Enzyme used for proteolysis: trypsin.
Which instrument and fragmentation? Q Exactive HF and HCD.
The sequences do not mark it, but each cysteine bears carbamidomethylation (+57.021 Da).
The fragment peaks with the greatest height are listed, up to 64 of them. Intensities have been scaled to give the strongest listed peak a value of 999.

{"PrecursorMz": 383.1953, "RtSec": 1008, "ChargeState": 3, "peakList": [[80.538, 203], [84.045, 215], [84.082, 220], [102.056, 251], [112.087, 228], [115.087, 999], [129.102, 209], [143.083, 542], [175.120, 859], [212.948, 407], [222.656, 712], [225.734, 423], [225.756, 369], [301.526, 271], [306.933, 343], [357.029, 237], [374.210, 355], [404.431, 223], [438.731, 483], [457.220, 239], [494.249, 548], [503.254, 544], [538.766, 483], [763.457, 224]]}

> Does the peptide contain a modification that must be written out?
No, nothing to report.

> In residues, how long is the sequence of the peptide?
Length: 10 residues.

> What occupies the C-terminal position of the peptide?
Arginine, R.

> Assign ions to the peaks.
175.120 y1 | 222.656 y3++ | 374.210 y6++ | 438.731 y7++ | 503.254 y8++ | 143.083 b2 | 494.249 y8-H2O++ | 115.087 a2 | 84.045 imm(E-H2O) | 102.056 imm(E) | 112.087 imm(R-NH3)

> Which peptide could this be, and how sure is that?
AAEESTDIRR
Confidence: 99%

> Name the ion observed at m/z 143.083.
The peak at m/z 143.083 comes from b2, that is, the first 2 residues (AA), charge 1+.

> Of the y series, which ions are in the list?
y1, y3, y6, y7 and y8.

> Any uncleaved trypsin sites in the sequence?
n = 1; after R9.

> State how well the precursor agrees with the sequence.
The theoretical m/z is 383.1949, which gives an error of +1.0 ppm.